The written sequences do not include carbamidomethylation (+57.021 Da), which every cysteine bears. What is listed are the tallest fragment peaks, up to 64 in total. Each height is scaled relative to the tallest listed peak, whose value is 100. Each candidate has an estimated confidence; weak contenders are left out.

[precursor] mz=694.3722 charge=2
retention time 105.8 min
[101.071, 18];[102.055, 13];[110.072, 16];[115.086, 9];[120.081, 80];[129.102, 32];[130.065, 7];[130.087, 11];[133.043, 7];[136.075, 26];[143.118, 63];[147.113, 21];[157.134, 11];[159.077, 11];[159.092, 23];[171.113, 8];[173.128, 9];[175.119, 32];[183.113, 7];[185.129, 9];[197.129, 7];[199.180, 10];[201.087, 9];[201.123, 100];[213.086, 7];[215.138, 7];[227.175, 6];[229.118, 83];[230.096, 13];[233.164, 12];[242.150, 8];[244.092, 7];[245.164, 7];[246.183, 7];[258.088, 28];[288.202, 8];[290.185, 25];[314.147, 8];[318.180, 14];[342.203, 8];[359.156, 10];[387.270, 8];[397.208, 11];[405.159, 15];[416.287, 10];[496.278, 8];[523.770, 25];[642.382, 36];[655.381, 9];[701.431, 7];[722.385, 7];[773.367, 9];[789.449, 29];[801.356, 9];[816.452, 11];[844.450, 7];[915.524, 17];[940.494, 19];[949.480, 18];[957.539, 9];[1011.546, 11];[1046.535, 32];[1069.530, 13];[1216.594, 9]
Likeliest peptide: DLLPCFPEGLVK
P(correct): 90%
Mods: only the fixed ones | Calculated monoisotopic mass: 1386.7217 Da | Mass error: +5.8 ppm | Intensity explained: 60% | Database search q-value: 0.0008 | From protein: RRP12-like protein (RRP12, Q5JTH9) | Residues: 313-324 | Measured neutral mass: 1386.730 Da | Order not fixed by the main ion series: D1-L2, P7-E8, G9-L10
What each peak is:
* 102.06 = immonium E
* 120.08 = immonium F
* 129.10 = y1-H2O
* 130.09 = y1-NH3
* 133.04 = immonium C(cam)
* 143.12 = internal-GL-CO
* 147.11 = y1
* 171.11 = internal-GL
* 199.18 = internal-LL-CO
* 201.12 = a2
* 227.18 = internal-LL
* 229.12 = b2
* 230.10 = internal-PC-CO
* 246.18 = y2
* 258.09 = internal-PC
* 342.20 = b3
* 397.21 = internal-PEGL
* 405.16 = internal-PCF
* 416.29 = y4
* 496.28 = internal-PEGLV
* 523.77 = y9^2
* 642.38 = y6
* 789.45 = y7
* 949.48 = y8
* 1046.54 = y9

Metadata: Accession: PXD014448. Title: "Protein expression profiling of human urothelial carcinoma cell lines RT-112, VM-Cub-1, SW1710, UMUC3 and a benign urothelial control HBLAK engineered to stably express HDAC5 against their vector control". The sample originates from Homo sapiens. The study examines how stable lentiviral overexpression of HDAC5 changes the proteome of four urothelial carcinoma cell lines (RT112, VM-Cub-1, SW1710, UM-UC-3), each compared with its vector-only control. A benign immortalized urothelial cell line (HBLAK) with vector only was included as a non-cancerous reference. The digest was prepared with trypsin. Instrument and fragmentation method: Q Exactive, HCD.